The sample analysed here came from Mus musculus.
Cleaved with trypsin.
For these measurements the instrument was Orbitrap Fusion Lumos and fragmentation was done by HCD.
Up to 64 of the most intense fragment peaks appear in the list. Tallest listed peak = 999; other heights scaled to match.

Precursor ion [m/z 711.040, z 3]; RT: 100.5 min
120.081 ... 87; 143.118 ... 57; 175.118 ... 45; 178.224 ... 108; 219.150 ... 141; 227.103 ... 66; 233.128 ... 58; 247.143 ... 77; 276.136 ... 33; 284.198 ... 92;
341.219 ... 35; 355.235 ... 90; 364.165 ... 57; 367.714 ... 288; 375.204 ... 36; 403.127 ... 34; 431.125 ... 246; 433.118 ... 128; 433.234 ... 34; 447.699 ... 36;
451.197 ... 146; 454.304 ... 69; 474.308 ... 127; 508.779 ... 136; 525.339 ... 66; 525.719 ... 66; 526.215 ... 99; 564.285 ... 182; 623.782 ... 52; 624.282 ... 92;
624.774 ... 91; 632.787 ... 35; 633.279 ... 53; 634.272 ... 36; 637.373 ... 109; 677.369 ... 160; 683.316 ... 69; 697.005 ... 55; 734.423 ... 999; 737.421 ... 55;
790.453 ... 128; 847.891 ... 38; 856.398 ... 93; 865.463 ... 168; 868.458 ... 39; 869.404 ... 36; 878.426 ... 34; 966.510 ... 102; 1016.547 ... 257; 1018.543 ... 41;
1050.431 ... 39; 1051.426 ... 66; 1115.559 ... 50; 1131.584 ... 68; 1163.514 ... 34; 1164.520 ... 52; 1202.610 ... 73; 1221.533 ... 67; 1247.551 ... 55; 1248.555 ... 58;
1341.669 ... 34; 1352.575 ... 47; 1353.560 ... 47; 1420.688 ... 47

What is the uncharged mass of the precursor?
2130.098 Da; that is (m/z − 1.00728) times 3.

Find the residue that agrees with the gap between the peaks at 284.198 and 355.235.
That is a gap of 71.037, so it matches alanine (A) (residue mass 71.037).

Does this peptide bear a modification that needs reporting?
Yes, this peptide carries carbamidomethylation on C18.

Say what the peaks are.
- 143.118: a2
- 284.198: b3
- 355.235: b4
- 364.165: y3
- 451.197: y4
- 454.304: b5
- 508.779: y9(2+)
- 525.339: b6
- 564.285: y5
- 677.369: y6
- 790.453: y7
- 1016.547: y9
- 1115.559: b11
- 1131.584: y10
- 1202.610: y11
- 1341.669: b13
- 1420.688: y13

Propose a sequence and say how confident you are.
GILAVAWSMADPELLLSC[Carbamidomethyl]GK
Estimated confidence: 99%